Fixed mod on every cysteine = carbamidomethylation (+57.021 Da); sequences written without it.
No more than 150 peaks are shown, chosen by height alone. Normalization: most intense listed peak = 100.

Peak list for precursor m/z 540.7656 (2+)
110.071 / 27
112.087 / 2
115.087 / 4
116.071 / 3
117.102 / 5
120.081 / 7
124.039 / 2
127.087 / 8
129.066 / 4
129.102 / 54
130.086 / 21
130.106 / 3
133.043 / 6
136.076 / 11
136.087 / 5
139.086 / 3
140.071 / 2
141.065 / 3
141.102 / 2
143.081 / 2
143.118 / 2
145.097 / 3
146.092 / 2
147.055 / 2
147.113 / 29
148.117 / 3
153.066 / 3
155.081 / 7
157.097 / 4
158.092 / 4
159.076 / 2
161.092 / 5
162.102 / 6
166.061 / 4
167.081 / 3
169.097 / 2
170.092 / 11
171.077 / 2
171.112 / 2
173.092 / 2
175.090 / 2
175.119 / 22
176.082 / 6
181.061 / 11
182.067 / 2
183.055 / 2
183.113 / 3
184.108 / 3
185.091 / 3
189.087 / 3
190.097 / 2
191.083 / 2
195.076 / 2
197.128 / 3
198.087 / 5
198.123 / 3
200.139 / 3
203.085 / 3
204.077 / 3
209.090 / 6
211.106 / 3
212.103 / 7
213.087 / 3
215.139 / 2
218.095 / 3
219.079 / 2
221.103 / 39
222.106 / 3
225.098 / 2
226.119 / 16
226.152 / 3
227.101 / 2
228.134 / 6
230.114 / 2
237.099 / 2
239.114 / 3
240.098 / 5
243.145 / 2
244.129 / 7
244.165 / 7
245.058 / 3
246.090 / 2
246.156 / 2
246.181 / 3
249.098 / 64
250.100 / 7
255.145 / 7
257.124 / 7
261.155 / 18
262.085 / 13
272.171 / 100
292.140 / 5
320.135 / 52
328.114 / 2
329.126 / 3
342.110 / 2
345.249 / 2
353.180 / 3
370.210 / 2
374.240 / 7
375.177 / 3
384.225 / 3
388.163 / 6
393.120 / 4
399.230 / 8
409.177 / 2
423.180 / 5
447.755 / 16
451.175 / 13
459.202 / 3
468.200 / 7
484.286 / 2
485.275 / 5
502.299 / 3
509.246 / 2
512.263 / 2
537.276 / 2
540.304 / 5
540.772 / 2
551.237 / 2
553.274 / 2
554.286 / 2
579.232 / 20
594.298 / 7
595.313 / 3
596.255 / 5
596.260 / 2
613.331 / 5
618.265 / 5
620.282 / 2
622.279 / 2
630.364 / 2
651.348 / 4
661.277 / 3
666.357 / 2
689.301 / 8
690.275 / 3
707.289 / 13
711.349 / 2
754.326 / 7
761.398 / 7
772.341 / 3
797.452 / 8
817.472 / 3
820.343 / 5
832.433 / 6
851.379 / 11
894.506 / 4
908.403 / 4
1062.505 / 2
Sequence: (-17.03)-QHAMQQLNK
Probability: 99%
Alternative assignments: none in contention
Molecular formula: C45H73N15O14S | Calculated mass: 1079.5182 Da | Error: -1.4 ppm | Intensity explained: 43% | Backbone bonds with an ion: 7 of 8 | Neutral mass: 1079.517 Da | Residues the ladder does not order: Q1-H2
Peaks accounted for: imm(H) = 110.071, y1-H2O = 129.102, y1-NH3 = 130.086, y1-H2O 13C = 130.106, y1 = 147.113, y1 13C = 148.117, a2 = 221.103, a2 13C = 222.106, y2-H2O = 243.145, y2-NH3 = 244.129, b2 = 249.098, b2 13C = 250.100, y2 = 261.155, a3 = 292.140, b3 = 320.135, QQL internal = 370.210, y3 = 374.240, MQQ internal = 388.163, a4 = 423.180, b4 = 451.175, b8-NH3(2+) = 459.202, HAMQ internal = 468.200, y4-H2O = 484.286, y4-NH3 = 485.275, y4 = 502.299, a5 = 551.237, b5 = 579.232, y5-NH3 = 613.331, b6 = 707.289, y6 = 761.398, y7 = 832.433

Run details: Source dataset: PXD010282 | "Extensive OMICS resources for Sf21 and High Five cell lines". Species listed for the study: Spodoptera frugiperda and Trichoplusia ni. Recorded for this sample: strain: Sf21; material: cells; extract: tryptic peptides, high pH reversed-phase prefractionated; method: MaxQuant Andromeda peak list, HCD FTMS. enzyme=trypsin. These are deconvoluted peaks, so an ion of higher charge, the precursor included, can appear at its 1+ m/z.